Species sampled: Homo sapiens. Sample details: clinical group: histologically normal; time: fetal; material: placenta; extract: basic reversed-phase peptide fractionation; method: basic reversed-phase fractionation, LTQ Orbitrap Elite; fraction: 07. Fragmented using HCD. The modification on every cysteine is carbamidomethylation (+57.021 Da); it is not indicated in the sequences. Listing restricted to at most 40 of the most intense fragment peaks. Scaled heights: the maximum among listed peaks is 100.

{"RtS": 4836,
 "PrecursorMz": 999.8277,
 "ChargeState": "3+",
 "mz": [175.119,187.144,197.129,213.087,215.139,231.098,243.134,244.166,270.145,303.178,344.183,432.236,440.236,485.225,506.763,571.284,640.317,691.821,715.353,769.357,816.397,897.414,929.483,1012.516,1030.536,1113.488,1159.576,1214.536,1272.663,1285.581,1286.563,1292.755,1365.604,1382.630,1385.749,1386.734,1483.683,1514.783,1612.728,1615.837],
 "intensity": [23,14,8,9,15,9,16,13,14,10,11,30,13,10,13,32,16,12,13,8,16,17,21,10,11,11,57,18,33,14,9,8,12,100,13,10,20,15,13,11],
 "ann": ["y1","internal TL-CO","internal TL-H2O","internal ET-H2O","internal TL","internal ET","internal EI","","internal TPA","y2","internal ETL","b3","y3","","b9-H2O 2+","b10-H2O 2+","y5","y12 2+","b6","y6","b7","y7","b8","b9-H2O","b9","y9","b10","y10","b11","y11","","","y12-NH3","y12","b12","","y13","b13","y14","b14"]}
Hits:
1. RFQPGETLTEILETPATSEQEAEHQR (firm, 99%)
Theoretical neutral mass: 2996.4476 Da
Protein match: Ras GTPase-activating-like protein IQGAP1 (IQGAP1, P46940)
Neutral mass: 2996.461 Da
Stretches of unproven order: R1-Q3, P4-E6, S18-E19, A22-E23